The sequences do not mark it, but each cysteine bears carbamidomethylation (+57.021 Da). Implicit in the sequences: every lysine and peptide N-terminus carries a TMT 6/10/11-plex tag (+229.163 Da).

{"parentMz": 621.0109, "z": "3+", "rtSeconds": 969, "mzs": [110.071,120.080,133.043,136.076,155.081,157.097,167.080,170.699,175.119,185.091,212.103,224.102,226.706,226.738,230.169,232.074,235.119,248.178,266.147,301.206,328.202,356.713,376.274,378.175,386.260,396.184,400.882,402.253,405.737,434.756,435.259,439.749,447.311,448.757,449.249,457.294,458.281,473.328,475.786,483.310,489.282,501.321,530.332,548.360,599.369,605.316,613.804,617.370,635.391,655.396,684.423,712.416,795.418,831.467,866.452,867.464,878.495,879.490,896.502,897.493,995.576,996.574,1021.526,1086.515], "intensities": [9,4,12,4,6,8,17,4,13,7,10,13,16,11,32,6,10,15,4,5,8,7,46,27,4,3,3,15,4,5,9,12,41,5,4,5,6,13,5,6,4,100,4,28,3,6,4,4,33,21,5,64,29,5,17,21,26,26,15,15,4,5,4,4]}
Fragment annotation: b(3) = 501.321, b(6) = 712.416, y(1) = 376.274, y(2) = 447.311, y(4) = 635.391, tag ion = 230.169, y(5) = 795.418, y(3) = 548.360, b(8)-H2O iso1 = 879.490, b(8)-H2O = 878.495, b(5) = 655.396, y(6) = 866.452, internal PS-H2O = 167.080, b(8) iso1 = 897.493, b(8) = 896.502, b(2) = 402.253, a(3) = 473.328, imm(C(cam)) = 133.043, internal PGG = 212.103, internal PS-CO = 157.097, internal PS = 185.091, internal PG = 155.081, internal AC = 232.074, b(3)-H2O = 483.310, b(1) = 301.206, a(6) = 684.423, b(9) = 995.576, internal PGGPS = 396.184
Ranking:
* ATVPGGPSVACSTAK - 99%
Modifications: only the fixed ones
Monoisotopic mass: 1860.0181 Da
Mass error: -3.9 ppm
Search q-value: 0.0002
Neutral mass: 1860.011 Da
Order not fixed by the main ion series: P4-G5, P7-S8

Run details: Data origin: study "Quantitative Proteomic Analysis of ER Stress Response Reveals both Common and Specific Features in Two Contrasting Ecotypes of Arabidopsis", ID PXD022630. Sample species: Arabidopsis thaliana. The study compares the proteome response to endoplasmic reticulum stress, induced by tunicamycin, in seedlings of two Arabidopsis ecotypes (Col and Ler) differing in stress sensitivity, with a bzip28 bzip60 double mutant in the Col background as a further control. Untreated and treated seedlings were analysed in three biological replicates using TMT isobaric labelling, so each run holds a mix of conditions. Experimental condition: material: whole seedlings. The proteins underwent trypsin digestion. Acquisition: HCD on Q Exactive.